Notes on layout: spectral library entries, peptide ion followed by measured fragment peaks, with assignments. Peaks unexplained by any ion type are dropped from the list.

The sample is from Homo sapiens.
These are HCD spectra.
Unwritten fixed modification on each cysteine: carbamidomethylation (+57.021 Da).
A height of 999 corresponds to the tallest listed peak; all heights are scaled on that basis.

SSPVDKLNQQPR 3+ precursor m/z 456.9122
• 147.076 — 224 a2;
• 169.133 — 168 PV-CO internal;
• 175.071 — 167 b2;
• 175.119 — 22 y1;
• 197.128 — 56 PV internal;
• 215.102 — 14 VD internal;
• 226.119 — 31 QP internal;
• 244.129 — 41 a3;
• 255.144 — 15 y2-NH3;
• 272.171 — 117 y2;
• 312.155 — 52 PVD internal;
• 398.891 — 999 y10^3;
• 427.902 — 12 y11^3;
• 433.746 — 14 y7-NH3^2;
• 440.252 — 37 PVDK internal;
• 442.259 — 81 y7^2;
• 450.908 — 22 precursor-H2O^3;
• 490.766 — 12 y8-H2O^2;
• 491.260 — 45 y8-NH3^2;
• 499.772 — 331 y8^2;
• 511.263 — 12 y4-NH3;
• 528.289 — 74 y4;
• 540.300 — 17 y9-H2O^2;
• 540.796 — 33 y9-NH3^2;
• 549.307 — 309 y9^2;
• 553.338 — 27 PVDKL internal;
• 588.828 — 11 y10-H2O^2;
• 589.321 — 56 y10-NH3^2;
• 597.833 — 532 y10^2;
• 625.303 — 13 y5-NH3;
• 642.332 — 159 y5;
• 755.414 — 169 y6;
• 883.510 — 50 y7;
• 981.517 — 15 y8-NH3;
• 998.537 — 108 y8;
• 1097.609 — 13 y9
Estimated confidence: 0.99

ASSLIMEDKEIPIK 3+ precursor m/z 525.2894
• 129.102 — 283 y1-H2O;
• 130.086 — 256 y1-NH3;
• 131.082 — 370 a2;
• 147.113 — 517 y1;
• 159.077 — 259 b2;
• 173.129 — 374 SL-CO internal;
• 183.149 — 235 IP-CO internal;
• 199.180 — 94 LI-CO internal;
• 201.124 — 271 SL internal;
• 211.144 — 114 IP internal;
• 227.176 — 66 LI internal;
• 228.098 — 227 b3-H2O;
• 244.129 — 64 DK internal;
• 260.197 — 106 y2;
• 296.198 — 55 SLI-H2O internal;
• 314.207 — 128 SLI internal;
• 357.250 — 999 y3;
• 376.118 — 57 MED internal;
• 470.334 — 396 y4;
• 486.257 — 97 DKEI internal;
• 551.793 — 97 y9^2;
• 599.376 — 65 y5;
• 727.472 — 105 y6;
• 971.543 — 409 y8;
• 1102.583 — 229 y9
Estimated confidence: 0.99

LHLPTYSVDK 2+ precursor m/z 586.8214
• 110.072 — 159 imm H;
• 129.103 — 20 y1-H2O;
• 130.087 — 24 y1-NH3;
• 136.076 — 22 imm Y;
• 147.113 — 23 y1;
• 181.098 — 30 PT-H2O internal;
• 199.109 — 21 PT internal;
• 223.156 — 179 a2;
• 244.130 — 12 y2-H2O;
• 251.152 — 999 b2;
• 262.141 — 36 y2;
• 346.226 — 114 b3-H2O;
• 361.209 — 28 y3;
• 364.237 — 359 b3;
• 448.243 — 27 y4;
• 449.205 — 19 PTYS internal;
• 611.307 — 82 y5;
• 663.305 — 69 PTYSVD internal;
• 791.398 — 22 y7-H2O;
• 809.406 — 404 y7;
• 922.492 — 235 y8
Estimated confidence: 0.99